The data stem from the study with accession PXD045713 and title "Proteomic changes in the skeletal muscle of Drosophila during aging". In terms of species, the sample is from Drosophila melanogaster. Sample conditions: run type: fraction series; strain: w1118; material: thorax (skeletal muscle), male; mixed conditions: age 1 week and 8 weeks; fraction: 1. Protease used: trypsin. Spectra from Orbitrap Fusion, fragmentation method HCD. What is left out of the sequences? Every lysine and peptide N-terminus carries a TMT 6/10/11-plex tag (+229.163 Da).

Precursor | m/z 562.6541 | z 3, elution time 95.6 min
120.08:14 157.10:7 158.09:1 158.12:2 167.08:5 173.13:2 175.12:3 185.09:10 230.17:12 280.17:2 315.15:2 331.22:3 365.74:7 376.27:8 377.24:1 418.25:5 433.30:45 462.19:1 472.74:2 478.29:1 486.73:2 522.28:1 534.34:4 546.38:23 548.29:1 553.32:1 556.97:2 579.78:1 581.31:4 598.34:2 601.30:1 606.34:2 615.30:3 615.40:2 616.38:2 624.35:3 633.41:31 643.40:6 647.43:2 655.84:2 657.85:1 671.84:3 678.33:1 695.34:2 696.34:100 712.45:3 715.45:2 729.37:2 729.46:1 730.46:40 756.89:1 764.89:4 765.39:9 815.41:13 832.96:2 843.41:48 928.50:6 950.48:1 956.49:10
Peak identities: y_1 (376.27) | y_2 (433.30) | y_3 (546.38) | y_4 (633.41) | y_5 (730.46) | y_5(2+) (365.74) | b_1 (331.22) | b_2 (418.25) | b_3 (581.31) | b_4 (696.34) | b_5 (843.41) | b_6 (956.49) | y_4-18 (615.40) | y_5-18 (712.45) | b_4-18 (678.33) | a_5 (815.41) | a_6 (928.50) | internal PS-28 (157.10) | internal PS-18 (167.08) | internal PS (185.09) | imm F (120.08) | tag ion (230.17)
Best match: TSYDFIPSIGK
Assignment confidence: 99%
Modifications: only the fixed ones
Elemental formula: C73[13C]8H126N14[15N]2O22
Theoretical neutral mass: 1684.9442 Da
Precursor mass error: -2.2 ppm
Cleavages seen: 10 of 10
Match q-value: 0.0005
Precursor neutral mass: 1684.940 Da